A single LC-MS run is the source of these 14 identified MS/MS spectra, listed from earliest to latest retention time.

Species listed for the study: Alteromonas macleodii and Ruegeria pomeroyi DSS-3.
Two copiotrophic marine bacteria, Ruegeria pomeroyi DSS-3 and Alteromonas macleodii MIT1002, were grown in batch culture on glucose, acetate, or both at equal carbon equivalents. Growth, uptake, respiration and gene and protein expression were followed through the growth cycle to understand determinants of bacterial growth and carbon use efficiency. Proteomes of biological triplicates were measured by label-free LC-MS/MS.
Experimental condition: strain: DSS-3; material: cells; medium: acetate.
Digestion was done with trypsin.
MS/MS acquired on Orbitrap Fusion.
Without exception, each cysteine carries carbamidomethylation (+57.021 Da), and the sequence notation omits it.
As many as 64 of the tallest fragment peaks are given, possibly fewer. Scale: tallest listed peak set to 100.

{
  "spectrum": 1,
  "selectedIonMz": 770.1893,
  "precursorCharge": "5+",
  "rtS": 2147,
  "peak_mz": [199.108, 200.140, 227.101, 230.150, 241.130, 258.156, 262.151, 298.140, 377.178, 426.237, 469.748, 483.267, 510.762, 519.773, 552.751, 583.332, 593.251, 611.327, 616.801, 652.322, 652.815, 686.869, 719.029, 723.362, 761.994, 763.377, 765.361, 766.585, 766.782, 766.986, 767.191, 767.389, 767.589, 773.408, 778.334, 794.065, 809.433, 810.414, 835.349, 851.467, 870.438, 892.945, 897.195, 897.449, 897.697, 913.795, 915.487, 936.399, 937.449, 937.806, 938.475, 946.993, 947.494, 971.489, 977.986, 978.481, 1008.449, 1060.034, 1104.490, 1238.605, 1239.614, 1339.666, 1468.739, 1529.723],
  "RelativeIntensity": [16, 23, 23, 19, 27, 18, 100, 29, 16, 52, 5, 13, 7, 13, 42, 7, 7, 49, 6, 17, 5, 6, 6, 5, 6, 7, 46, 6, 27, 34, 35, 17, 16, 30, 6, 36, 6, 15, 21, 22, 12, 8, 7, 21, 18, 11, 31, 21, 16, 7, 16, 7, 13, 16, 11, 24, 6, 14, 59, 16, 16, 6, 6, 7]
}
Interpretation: TRPQQPTQTAETKPEAKPEAKPEAKPATGGQTDDSR
Chance of being right: 99%
Modifications: none; Calculated mass: 3845.9144 Da; Matched intensity: 80%; Species: Ruegeria pomeroyi; Order not shown by the fragments: T1-R2, P3-Q4, P6-T7, Q8-T9, A10-E11, P14-K17, P18-E19, A20-K21, P22-E23, G30-Q31, T32-D33, S35-R36
Identified fragments:
- y2, 262.151
- y11, 1104.490
- internal KPEA, 426.237
- b5, 611.327
- y15(2+), 765.361
- y11(2+), 552.751
- y23(3+), 794.065
- p-NH3(5+) iso2, 767.191
- p-NH3(5+) iso1, 766.986
- b21(3+), 773.408
- internal PEA, 298.140
- p-NH3(5+), 766.782
- b2-NH3, 241.130
- y19(2+) iso1, 978.481
- internal AK, 200.140
- internal PE, 227.101
- y8, 835.349
- y9, 936.399
- internal TK, 230.150
- b2, 258.156
- y13(2+), 652.322
- p-NH3(5+) iso3, 767.389
- internal PT, 199.108
- y3, 377.178
- b11 iso1, 1239.614
- b17-NH3(2+), 938.475
- b11, 1238.605
- b19(2+), 1060.034
- b9(2+), 519.773
- b4, 483.267
- b26(3+), 947.494
- y25(3+), 870.438
- y19(2+), 977.986
- a5, 583.332
- b17(2+), 946.993
- y5, 593.251
- b9-H2O(2+), 510.762
- y15, 1529.723
- b7, 809.433
- y7, 778.334
- y12(2+), 616.801
- b12, 1339.666
- p-H2O(5+), 766.585

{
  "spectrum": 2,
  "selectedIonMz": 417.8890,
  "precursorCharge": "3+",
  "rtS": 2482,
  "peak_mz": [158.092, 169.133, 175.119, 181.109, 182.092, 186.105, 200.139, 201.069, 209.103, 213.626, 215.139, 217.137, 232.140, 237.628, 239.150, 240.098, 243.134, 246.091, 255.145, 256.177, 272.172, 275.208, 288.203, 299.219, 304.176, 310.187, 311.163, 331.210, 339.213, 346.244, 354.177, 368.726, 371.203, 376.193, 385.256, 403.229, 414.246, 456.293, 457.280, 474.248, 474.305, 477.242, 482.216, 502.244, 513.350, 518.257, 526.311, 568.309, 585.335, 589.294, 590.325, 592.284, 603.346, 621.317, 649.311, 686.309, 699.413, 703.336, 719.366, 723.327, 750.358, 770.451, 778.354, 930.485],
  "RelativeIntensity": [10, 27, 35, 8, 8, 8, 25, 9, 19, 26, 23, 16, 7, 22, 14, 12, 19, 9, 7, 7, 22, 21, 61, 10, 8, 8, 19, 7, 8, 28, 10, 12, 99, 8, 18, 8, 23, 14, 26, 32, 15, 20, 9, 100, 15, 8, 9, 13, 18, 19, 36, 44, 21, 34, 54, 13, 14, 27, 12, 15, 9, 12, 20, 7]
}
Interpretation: HALCAGEKLPR
Chance of being right: 90%
Modifications: only the fixed ones; Calculated mass: 1250.6554 Da; Matched intensity: 14%; Species: Ruegeria pomeroyi; Order not shown by the fragments: H1-A2, G6-E7
Identified fragments:
- y1, 175.119
- y2, 272.172
- b2, 209.103
- y3, 385.256
- y4, 513.350
- y6, 699.413
- y7, 770.451
- y1-NH3, 158.092
- b4, 482.216
- b3-H2O, 304.176
- a2, 181.109
- y2-NH3, 255.145
- y8, 930.485
Probable second peptide in the scan: VRDMFEQAKK [z=3] - b2 256.177, y2 275.208, y3 346.244, b3 371.203, y4 474.305, b4 502.244, y5 603.346, b5 649.311, b6 778.354

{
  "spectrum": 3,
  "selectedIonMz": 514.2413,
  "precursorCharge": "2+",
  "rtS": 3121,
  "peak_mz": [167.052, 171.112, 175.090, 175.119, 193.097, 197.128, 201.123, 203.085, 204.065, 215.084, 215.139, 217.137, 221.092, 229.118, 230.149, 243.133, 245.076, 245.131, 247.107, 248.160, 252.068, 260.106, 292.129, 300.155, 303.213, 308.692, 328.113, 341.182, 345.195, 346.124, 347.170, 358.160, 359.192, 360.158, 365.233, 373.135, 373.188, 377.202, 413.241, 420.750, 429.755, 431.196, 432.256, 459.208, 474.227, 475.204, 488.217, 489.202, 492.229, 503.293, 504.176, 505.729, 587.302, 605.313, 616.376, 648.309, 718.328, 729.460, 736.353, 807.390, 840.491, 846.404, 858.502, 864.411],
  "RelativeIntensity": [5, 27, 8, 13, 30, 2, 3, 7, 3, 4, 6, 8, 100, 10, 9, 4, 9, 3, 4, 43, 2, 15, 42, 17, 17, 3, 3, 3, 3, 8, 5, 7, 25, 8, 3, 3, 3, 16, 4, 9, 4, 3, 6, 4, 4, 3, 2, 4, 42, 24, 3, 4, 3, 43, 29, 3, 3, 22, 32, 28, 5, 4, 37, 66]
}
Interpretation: YGAMIDETK
Chance of being right: 99%
Modifications: none; Calculated mass: 1026.4692 Da; Matched intensity: 68%; Species: Ruegeria pomeroyi; Order not shown by the fragments: T8-K9
Identified fragments:
- b2, 221.092
- y8, 864.411
- y2, 248.160
- y5, 605.313
- b3, 292.129
- y4, 492.229
- y6, 736.353
- a2, 193.097
- y7, 807.390
- y3-H2O, 359.192
- y3, 377.202
- internal GAM, 260.106
- internal ID, 229.118
- internal DE, 245.076
- y2-H2O, 230.149
- internal AM-CO, 175.090
- internal MI-CO, 217.137
- internal DET, 346.124
- internal MID, 360.158
- internal AM, 203.085
- internal IDE, 358.160
- y8-H2O, 846.404
- internal IDET, 459.208
- internal MIDE, 489.202
- p-NH3(2+), 505.729
- internal GAMI, 373.188
- internal MI, 245.131
- y5-H2O, 587.302
- internal ID-CO, 201.123
- internal DET-H2O, 328.113
- internal AMID, 431.196
- y4-NH3, 475.204

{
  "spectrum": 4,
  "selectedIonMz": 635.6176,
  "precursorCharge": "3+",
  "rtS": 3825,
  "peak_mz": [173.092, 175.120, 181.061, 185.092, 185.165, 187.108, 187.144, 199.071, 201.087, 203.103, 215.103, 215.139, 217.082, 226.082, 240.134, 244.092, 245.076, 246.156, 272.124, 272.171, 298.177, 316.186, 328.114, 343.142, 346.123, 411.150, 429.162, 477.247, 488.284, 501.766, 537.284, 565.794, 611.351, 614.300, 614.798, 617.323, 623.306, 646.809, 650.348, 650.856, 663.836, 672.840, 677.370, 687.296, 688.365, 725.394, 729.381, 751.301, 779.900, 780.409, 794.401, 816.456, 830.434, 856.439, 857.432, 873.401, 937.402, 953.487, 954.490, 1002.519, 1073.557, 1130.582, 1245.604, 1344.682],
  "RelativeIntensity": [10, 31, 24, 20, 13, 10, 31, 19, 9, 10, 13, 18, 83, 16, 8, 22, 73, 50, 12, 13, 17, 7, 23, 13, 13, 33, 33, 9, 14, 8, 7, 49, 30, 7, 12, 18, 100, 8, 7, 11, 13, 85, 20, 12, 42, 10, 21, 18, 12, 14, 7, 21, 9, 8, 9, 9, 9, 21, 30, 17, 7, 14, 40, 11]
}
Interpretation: LHGALANMCSVDQDM[Oxidation]AR
Chance of being right: 90%
Modifications: oxidation on M15; Calculated mass: 1903.8339 Da; Matched intensity: 10%; Species: Ruegeria pomeroyi; Order not shown by the fragments: L1-N7, M8-C9, S10-V11, D12-M15
Identified fragments:
- y2, 246.156
- y1, 175.120
- b7, 677.370
- y6, 751.301
- y8-CH4SO, 873.401
- y8, 937.402
Probable second peptide in the scan: DETTIVDGAGEKAEIEAR [z=3] - b2 245.076, b3 346.123, y4 488.284, y5 617.323, y6 688.365, y7 816.456, y9 1002.519, y10 1073.557, y11 1130.582, y12 1245.604

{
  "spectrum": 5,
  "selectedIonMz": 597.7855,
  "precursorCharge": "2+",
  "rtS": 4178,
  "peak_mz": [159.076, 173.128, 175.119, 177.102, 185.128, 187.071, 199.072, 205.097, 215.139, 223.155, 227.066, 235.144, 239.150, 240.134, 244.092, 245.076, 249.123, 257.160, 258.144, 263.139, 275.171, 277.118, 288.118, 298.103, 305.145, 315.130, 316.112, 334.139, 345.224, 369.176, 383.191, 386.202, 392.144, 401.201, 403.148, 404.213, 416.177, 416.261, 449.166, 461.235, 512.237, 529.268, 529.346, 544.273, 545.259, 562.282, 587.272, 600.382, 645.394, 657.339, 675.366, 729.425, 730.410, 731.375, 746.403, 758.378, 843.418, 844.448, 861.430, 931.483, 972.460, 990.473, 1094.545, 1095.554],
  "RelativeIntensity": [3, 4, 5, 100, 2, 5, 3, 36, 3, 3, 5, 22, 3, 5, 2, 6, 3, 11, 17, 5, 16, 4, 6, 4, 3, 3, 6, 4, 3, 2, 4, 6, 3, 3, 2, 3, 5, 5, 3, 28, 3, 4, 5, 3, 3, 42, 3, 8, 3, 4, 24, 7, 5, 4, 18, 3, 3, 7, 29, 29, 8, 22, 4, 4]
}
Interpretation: GFEDALTGEQK
Chance of being right: 99%
Modifications: none; Calculated mass: 1193.5564 Da; Matched intensity: 73%; Species: Ruegeria pomeroyi; Order not shown by the fragments: G1-F2, Q10-K11
Identified fragments:
- a2, 177.102
- y5, 562.282
- b2, 205.097
- y8, 861.430
- y4, 461.235
- y6, 675.366
- y9, 990.473
- y7, 746.403
- y2-NH3, 258.144
- y2, 275.171
- y2-H2O, 257.160
- y9-H2O, 972.460
- internal ED, 245.076
- internal EDA, 316.112
- y3-H2O, 386.202
- internal TGE, 288.118
- internal DA, 187.071
- internal ED-H2O, 227.066
- internal TGEQ, 416.177
- internal EDA-H2O, 298.103
- internal FE, 277.118
- b3, 334.139
- internal DALT, 401.201
- internal LT, 215.139
- internal FED, 392.144
- internal TG, 159.076
- y5-NH3, 545.259
- internal GEQ, 315.130
- y5-H2O, 544.273
- y3, 404.213
- b4, 449.166
- internal FE-CO, 249.123
- y8-H2O, 843.418
- internal AL, 185.128

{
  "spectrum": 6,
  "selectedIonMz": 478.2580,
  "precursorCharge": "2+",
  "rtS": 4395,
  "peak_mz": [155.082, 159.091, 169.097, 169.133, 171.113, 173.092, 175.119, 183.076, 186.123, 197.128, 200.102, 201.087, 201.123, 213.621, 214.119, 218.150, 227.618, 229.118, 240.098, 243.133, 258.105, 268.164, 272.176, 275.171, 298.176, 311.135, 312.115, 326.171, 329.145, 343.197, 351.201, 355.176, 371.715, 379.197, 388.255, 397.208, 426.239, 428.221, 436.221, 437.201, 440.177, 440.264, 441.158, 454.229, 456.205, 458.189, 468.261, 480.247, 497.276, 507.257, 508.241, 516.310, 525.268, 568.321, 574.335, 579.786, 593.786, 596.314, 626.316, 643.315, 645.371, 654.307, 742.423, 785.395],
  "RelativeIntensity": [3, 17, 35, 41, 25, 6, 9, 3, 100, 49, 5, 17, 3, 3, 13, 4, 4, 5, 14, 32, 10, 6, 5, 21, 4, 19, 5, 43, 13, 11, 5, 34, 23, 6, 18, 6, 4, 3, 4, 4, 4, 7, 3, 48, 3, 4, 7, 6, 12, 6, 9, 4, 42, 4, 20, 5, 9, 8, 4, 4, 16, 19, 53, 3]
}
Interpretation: AVPVEQAEL
Chance of being right: 90%
Modifications: none; Calculated mass: 954.5022 Da; Matched intensity: 7%; Species: Ruegeria pomeroyi; Order not shown by the fragments: A1-V2, V4-L9
Identified fragments:
- y2-H2O, 243.133
- b2, 171.113
- b3, 268.164
- y7, 785.395

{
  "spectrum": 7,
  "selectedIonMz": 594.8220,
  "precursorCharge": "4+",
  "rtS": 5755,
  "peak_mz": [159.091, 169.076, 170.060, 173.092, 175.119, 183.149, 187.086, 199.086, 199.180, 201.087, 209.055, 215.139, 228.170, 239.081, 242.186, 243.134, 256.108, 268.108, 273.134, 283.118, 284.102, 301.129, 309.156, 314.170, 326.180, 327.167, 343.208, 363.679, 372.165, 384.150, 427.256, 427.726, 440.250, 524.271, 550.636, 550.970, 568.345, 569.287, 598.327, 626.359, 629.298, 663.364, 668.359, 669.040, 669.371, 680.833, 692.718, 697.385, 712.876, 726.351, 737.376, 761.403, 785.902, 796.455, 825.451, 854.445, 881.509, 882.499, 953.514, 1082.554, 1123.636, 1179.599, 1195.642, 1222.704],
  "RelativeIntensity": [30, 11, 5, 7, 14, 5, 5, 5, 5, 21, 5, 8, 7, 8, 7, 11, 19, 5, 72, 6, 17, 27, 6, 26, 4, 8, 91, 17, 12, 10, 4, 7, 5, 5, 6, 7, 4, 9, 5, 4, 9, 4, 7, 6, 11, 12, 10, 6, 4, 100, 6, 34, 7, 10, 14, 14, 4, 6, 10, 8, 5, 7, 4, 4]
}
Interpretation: NWAELIKPTQLEVKPGNDPAR
Chance of being right: 99%
Modifications: none; Calculated mass: 2375.2597 Da; Matched intensity: 81%; Species: Ruegeria pomeroyi; Order not shown by the fragments: N1-W2, E4-I6, T9-Q10, G16-D18, P19-A20
Identified fragments:
- y7, 726.351
- y3, 343.208
- a2, 273.134
- y14(2+), 761.403
- immonium W, 159.091
- b2, 301.129
- internal AEL, 314.170
- internal AE, 201.087
- y7(2+), 363.679
- b2-NH3, 284.102
- y8, 854.445
- y15(2+), 825.451
- y1, 175.119
- b3, 372.165
- y18(3+) iso1, 669.371
- internal EL, 243.134
- internal PGND, 384.150
- y9, 953.514
- y19(3+), 692.718
- internal PTQLE, 569.287
- y6, 629.298
- y10, 1082.554
- internal PTQ, 327.167
- internal EL-CO, 215.139
- y15(3+) iso1, 550.970
- internal VK, 228.170
- internal PTQLEV, 668.359
- internal IK, 242.186
- y8(2+), 427.726
- internal AE-CO, 173.092
- y15(3+), 550.636
- b2-H2O, 283.118
- internal PTQ-H2O, 309.156
- y18(3+), 669.040
- internal PTQL, 440.250
- y11(2+), 598.327
- y11, 1195.642
- internal AELI, 427.256
- y3-NH3, 326.180
- y13(2+), 712.876

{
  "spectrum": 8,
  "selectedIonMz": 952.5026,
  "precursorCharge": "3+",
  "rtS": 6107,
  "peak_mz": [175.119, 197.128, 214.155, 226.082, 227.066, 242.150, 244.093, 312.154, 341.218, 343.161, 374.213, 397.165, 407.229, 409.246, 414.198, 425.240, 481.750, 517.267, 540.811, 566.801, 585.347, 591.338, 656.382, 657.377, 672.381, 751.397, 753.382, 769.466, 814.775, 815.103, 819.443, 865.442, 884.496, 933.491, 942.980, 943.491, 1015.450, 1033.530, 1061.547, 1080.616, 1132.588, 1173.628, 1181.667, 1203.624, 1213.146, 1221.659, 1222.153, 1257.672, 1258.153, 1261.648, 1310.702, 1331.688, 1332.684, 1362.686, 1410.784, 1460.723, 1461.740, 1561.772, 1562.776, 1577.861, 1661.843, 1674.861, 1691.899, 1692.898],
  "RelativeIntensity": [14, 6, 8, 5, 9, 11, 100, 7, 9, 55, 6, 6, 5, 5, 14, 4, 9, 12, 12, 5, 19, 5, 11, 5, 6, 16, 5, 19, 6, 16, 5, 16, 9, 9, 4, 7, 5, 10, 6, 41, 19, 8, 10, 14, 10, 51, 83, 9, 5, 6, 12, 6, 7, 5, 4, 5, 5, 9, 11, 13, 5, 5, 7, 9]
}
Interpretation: DQVAPPTINLDNPAVETPVDLAPNAKR
Chance of being right: 99%
Modifications: none; Calculated mass: 2854.4825 Da; Matched intensity: 65%; Species: Ruegeria pomeroyi; Order not shown by the fragments: D1-Q2, P5-D11, P13-V15, P18-V19, P23-K26
Identified fragments:
- b2, 244.093
- y23(2+) iso1, 1222.153
- b3, 343.161
- y23(2+), 1221.659
- y10, 1080.616
- y5, 585.347
- y7, 769.466
- y1, 175.119
- b4, 414.198
- y15, 1577.861
- y10(2+), 540.811
- y12, 1310.702
- y6, 656.382
- y11, 1181.667
- y23-NH3(2+), 1213.146
- internal INL, 341.218
- b2-NH3, 227.066
- y16 iso1, 1692.898
- y8, 884.496
- b26-NH3(2+), 1332.684
- internal PVD, 312.154
- y16, 1691.899
- internal PV, 197.128
- b2-H2O, 226.082
- internal PPTI, 409.246
- y11(2+), 591.338
- internal PVDL, 425.240

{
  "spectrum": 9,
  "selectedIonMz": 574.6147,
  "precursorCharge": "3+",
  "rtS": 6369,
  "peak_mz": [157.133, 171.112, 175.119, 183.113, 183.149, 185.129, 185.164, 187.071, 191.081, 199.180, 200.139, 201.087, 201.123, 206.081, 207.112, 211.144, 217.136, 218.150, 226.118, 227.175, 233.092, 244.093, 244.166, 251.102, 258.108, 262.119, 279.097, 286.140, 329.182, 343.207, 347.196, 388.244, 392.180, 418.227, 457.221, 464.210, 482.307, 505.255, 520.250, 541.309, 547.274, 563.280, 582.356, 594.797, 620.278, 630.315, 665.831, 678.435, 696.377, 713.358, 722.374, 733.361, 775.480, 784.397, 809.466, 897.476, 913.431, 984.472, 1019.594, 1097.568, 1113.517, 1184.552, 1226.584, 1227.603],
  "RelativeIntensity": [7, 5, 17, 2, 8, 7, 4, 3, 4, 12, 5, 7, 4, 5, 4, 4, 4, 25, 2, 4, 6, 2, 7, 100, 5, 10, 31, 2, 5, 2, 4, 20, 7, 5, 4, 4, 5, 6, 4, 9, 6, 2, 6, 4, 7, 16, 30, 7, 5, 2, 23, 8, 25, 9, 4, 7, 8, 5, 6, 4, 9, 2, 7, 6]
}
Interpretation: DYLAAIRDAADEAEAK
Chance of being right: 99%
Modifications: none; Calculated mass: 1720.8268 Da; Matched intensity: 51%; Species: Ruegeria pomeroyi; Order not shown by the fragments: D1-Y2, I6-D11, A15-K16
Identified fragments:
- a2, 251.102
- b2, 279.097
- y13(2+), 665.831
- y2, 218.150
- y14(2+), 722.374
- y12(2+), 630.315
- internal LA, 185.129
- internal EA, 201.087
- b3, 392.180
- internal LA-CO, 157.133
- y5, 547.274
- y4, 418.227
- y2-H2O, 200.139
- internal DAA, 258.108
- y3-H2O, 329.182
- y2-NH3, 201.123
- y3, 347.196
- y11(2+), 594.797
- internal DA, 187.071

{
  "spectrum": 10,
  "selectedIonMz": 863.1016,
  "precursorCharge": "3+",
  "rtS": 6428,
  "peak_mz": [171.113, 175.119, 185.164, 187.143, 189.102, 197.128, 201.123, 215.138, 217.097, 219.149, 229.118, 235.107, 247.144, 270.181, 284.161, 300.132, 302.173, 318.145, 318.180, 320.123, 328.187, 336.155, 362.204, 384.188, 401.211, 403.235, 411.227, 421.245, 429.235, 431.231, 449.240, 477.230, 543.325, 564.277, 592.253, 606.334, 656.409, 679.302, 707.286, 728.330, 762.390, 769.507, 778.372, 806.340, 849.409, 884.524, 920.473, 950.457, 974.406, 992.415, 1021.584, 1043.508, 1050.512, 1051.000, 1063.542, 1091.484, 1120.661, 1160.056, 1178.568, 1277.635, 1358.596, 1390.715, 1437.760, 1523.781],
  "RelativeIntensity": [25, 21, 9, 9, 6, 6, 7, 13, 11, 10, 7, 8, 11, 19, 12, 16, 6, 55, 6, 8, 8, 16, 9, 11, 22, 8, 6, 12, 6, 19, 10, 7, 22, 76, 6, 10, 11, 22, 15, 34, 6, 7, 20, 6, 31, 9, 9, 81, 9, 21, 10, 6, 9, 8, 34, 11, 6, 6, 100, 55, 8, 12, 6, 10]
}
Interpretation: AVVFASNGGNFSSGGDVHDIIGPLTR
Chance of being right: 90%
Modifications: none; Calculated mass: 2586.2827 Da; Matched intensity: 14%; Species: Ruegeria pomeroyi; Order not shown by the fragments: A1-V2, F4-A5, S6-F11, S12-D16, D19-I20, G22-T25
Identified fragments:
- b2, 171.113
- y5, 543.325
- y1, 175.119
- b3, 270.181
- y6, 656.409
- y9, 1021.584
- y15, 1523.781
- y21(2+), 1050.512
- y8, 884.524
- y15(2+), 762.390
- y10, 1120.661
Probable second peptide in the scan: VKVNDGPFEGFDGMVEGVDDDSQK [z=3] - y3 362.204, y4 477.230, y5 592.253, y6 707.286, y9 992.415, y10 1091.484

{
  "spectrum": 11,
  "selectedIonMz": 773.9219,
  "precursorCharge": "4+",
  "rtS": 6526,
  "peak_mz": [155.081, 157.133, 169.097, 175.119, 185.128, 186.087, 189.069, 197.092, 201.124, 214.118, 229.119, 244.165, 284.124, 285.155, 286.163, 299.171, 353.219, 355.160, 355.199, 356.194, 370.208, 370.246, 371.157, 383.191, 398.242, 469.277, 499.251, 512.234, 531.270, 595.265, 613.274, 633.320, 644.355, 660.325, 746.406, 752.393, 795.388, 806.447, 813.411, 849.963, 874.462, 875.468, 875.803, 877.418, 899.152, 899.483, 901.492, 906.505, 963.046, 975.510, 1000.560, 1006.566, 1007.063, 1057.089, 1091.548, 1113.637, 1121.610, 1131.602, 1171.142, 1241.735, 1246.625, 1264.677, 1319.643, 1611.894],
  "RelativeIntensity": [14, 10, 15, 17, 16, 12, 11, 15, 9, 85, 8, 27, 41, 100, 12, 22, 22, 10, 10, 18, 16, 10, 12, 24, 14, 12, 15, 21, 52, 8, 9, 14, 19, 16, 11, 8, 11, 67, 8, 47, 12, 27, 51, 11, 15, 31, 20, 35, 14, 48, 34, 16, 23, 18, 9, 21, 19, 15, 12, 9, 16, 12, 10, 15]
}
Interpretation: VNAIAPGEVETSILSPGTDKIVEKLPMQR
Chance of being right: 99%
Modifications: none; Calculated mass: 3091.6587 Da; Matched intensity: 80%; Species: Ruegeria pomeroyi; Order not shown by the fragments: V1-N2, P6-E8, P16-D19, E23-K24, P26-Q28
Identified fragments:
- b3, 285.155
- b2, 214.118
- y14(2+), 806.447
- y4, 531.270
- y24(3+) iso1, 875.803
- y15(2+), 849.963
- internal PGE, 284.124
- y16(2+), 906.505
- y8, 1000.560
- y25(3+) iso1, 899.483
- y24(3+), 875.468
- internal PGEV, 383.191
- y18(2+) iso1, 1007.063
- internal AIAP, 353.219
- internal NAI, 299.171
- internal PGEVE, 512.234
- y9, 1113.637
- y7, 901.492
- y5, 644.355
- y20(2+), 1121.610
- y19(2+), 1057.089
- y1, 175.119
- y18(2+), 1006.566
- internal NAIA, 370.208
- internal AI, 185.128
- b2-NH3, 197.092
- internal PGTDK, 499.251
- y14, 1611.894
- internal AP, 169.097
- y25(3+), 899.152
- y17(2+), 963.046
- internal PG, 155.081
- b4, 398.242
- b5, 469.277
- y21(2+), 1171.142
- internal NA, 186.087
- internal PGTD, 371.157
- internal APGE, 355.160
- internal AI-CO, 157.133
- a4, 370.246
- internal LSPG, 355.199
- internal SI, 201.124
- y10, 1241.735
- internal EV, 229.119
- b8, 752.393

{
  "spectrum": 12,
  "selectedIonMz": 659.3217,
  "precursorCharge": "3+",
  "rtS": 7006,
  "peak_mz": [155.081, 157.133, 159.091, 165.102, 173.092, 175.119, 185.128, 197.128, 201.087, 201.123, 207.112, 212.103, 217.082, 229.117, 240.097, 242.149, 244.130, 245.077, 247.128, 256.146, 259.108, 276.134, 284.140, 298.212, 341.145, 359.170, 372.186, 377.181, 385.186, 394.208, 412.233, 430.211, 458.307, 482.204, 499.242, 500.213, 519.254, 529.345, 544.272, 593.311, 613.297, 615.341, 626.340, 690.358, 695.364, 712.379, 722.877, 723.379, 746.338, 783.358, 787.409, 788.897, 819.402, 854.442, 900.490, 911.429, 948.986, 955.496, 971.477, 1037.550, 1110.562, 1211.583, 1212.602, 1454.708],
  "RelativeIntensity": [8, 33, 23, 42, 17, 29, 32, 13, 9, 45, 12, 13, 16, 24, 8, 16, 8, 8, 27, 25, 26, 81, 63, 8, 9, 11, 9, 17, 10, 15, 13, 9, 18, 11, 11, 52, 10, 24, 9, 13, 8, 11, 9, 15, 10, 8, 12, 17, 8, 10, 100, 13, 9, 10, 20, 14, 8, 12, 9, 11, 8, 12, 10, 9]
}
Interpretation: FQTAASNVKPWPWTDLD
Chance of being right: 90%
Modifications: none; Calculated mass: 1974.9476 Da; Matched intensity: 30%; Species: Ruegeria pomeroyi; Order not shown by the fragments: F1-Q2, S6-V8, K9-W11, P12-D15, L16-D17
Identified fragments:
- b2, 276.134
- internal PWTD, 500.213
- y2, 247.128
- b2-NH3, 259.108
- y2-H2O, 229.117
- immonium W, 159.091
- b3, 377.181
- internal KPW, 412.233
- b3-H2O, 359.170
- b11-H2O, 1212.602
- internal PWT, 385.186
- b5, 519.254
- b8, 819.402
- internal QTAA, 372.186
- b4-H2O, 430.211
- internal PWTDL, 613.297
- y6, 746.338
- internal TAA, 244.130
Probable second peptide in the scan: ALLAEAGLPNGFETTLHLPPPSYAR [z=4] - y1 175.119, b2 185.128, b3 298.212, y6 690.358, y7 787.409, y8 900.490, y9 1037.550

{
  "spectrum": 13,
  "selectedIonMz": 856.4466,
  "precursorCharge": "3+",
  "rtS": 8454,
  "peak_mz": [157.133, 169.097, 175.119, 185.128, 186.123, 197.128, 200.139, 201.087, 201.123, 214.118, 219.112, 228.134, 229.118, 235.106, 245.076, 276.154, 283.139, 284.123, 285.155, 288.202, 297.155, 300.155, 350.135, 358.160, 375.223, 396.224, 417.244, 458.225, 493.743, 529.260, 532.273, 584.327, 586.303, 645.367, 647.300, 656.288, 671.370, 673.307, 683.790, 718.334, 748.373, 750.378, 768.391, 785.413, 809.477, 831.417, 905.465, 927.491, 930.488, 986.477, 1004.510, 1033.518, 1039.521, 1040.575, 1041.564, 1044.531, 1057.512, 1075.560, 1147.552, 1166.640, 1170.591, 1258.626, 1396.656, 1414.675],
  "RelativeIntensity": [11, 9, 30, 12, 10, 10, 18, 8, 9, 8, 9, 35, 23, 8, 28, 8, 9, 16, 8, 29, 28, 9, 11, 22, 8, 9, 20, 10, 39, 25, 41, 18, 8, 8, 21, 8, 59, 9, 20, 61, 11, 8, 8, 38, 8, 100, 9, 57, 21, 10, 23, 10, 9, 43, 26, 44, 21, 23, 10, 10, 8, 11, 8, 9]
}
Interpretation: QVTDTGAIEAALDEIIAANPAQVEK
Chance of being right: 99%
Modifications: none; Calculated mass: 2566.3126 Da; Matched intensity: 34%; Species: Ruegeria pomeroyi; Order not shown by the fragments: Q1-V2, T3-A7, I8-A10, D13-E14, P20-Q22, E24-K25
Identified fragments:
- y6, 671.370
- y9, 927.491
- y10, 1040.575
- y7, 785.413
- b2, 228.134
- internal PAQ, 297.155
- internal LDE, 358.160
- b11, 1057.512
- a2, 200.139
- b10, 986.477
- b7, 673.307
- internal ANP, 283.139
- b14, 1414.675
- internal ALD, 300.155
- internal PAQV, 396.224
- y2, 276.154
- b14-H2O, 1396.656
- y3, 375.223
- b12, 1170.591
- b8-H2O, 768.391
- b7-NH3, 656.288
Probable second peptide in the scan: VAGVLNYMGVAYADVNVLADDEIR [z=3] - y1 175.119, y2 288.202, y3 417.244, y4 532.273, y5 647.300, y6 718.334, y7 831.417, y8 930.488, y9 1044.531, b11 1075.560, y11 1258.626

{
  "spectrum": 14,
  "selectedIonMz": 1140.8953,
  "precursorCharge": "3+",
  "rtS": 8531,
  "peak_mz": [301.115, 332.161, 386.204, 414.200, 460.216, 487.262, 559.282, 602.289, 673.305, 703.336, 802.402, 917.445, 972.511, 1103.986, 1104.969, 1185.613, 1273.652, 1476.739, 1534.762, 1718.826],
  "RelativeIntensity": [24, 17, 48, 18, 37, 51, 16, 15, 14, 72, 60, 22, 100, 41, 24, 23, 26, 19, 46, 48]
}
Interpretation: ADGGIPYAQVMQVMGALNAGGFSNVGLVTDTGGPR
Chance of being right: 90%
Modifications: none; Calculated mass: 3419.6602 Da; Matched intensity: 74%; Species: Ruegeria pomeroyi; Order not shown by the fragments: A1-G4, P6-L17, N18-G20, G21-S23, N24-V25, G26-L27, T31-R35
Identified fragments:
- y10, 972.511
- y7, 703.336
- y8, 802.402
- y5, 487.262
- y18, 1718.826
- a5, 386.204
- internal PYAQ, 460.216
- b4, 301.115
- y12, 1185.613
- y15, 1476.739
- b5, 414.200
- internal PYA, 332.161
- y6, 602.289